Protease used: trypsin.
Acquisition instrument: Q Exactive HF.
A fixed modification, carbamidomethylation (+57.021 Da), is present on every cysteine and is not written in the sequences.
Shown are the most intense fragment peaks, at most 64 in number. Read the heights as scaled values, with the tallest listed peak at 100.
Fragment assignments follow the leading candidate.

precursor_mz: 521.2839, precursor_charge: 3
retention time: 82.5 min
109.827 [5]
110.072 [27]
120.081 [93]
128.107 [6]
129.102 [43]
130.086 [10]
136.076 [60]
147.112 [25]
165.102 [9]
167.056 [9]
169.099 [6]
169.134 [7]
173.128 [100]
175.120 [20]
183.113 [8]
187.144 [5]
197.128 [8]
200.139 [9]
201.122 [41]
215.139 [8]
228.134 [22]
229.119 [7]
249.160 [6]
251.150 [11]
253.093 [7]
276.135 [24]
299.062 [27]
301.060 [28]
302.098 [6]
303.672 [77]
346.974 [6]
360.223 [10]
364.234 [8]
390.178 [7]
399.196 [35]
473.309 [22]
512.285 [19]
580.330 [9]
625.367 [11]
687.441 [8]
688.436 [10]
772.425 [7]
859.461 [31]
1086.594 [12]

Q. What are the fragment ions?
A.
- y1 +K, 147.112
- y3 +HD, 399.196
- y4 +I, 512.285
- y5 +I, 625.367
- y6 +F, 772.425
- y7 +S, 859.461
- y9 +NI, 1086.594
- b2 +TV, 201.122
- y1-H2O, 129.102
- y1-NH3, 130.086
- b2-H2O, 183.113
- a2, 173.128
- internal NI-CO, 200.139
- internal NI, 228.134
- internal IH, 251.150
- internal HD, 253.093
- internal FQ, 276.135
- internal IIH, 364.234
- internal FQN, 390.178
- imm H, 110.072
- imm F, 120.081

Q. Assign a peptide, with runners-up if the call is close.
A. TVFQNISFIIHDK
Confidence: very strong, 99%

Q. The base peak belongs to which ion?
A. The ion a2 gives the peak at m/z 173.128; it corresponds to the first 2 residues (TV), charge 1+, minus CO.

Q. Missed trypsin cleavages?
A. None.

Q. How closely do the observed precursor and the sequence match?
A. The m/z should be 521.2840 in theory, so the error is -0.1 ppm.